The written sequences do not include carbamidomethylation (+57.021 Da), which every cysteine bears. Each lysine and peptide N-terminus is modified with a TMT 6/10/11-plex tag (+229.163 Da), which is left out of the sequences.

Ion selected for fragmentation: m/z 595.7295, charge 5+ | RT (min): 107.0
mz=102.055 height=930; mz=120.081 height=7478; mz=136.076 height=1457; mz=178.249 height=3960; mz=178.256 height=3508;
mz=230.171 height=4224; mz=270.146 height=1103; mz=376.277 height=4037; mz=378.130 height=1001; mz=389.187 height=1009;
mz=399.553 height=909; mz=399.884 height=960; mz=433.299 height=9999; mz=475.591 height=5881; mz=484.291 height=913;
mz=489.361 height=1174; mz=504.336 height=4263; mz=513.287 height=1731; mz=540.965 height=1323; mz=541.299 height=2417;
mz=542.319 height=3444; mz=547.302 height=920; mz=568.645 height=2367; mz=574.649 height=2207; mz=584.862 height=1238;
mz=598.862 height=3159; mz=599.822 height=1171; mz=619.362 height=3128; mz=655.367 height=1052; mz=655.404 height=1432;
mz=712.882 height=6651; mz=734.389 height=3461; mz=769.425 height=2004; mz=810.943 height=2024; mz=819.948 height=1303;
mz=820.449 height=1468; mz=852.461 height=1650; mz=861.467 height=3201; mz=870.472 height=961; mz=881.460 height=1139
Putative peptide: QKDHDNLN[Deamidated]ITTVAALFDDAGK
Confidence: medium
Lower-ranked matches: QKDHDN[Deamidated]LNITTVAALFDDAGK (very low)
Protein: Peptidoglycan-binding LysM (Dhaf_2242, B8FSR2); Protein positions: 158-178; Species: Desulfitobacterium hafniense
Marked peaks (top candidate):
120.081: imm F
230.171: tag ion
376.277: y1
378.130: int. FDD
399.553: b6+++
399.884: b6+++ iso1
433.299: y2
475.591: b8+++
484.291: b4++
504.336: y3
513.287: b9+++
619.362: y4
655.367: b7++
712.882: b8++
734.389: y5
769.425: b9++
810.943: b10-H2O++
819.948: b10++
820.449: b10++ iso1
861.467: b11-H2O++
870.472: b11++
881.460: y6

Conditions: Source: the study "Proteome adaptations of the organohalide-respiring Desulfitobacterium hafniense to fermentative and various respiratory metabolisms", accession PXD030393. The sample was sourced from Desulfitobacterium hafniense DCB-2. Sample details: strain: DCB-2; material: cells; extract: OFF-Gel peptide fraction; fraction: 01. Digest: trypsin. Setup: Orbitrap Fusion Lumos, HCD.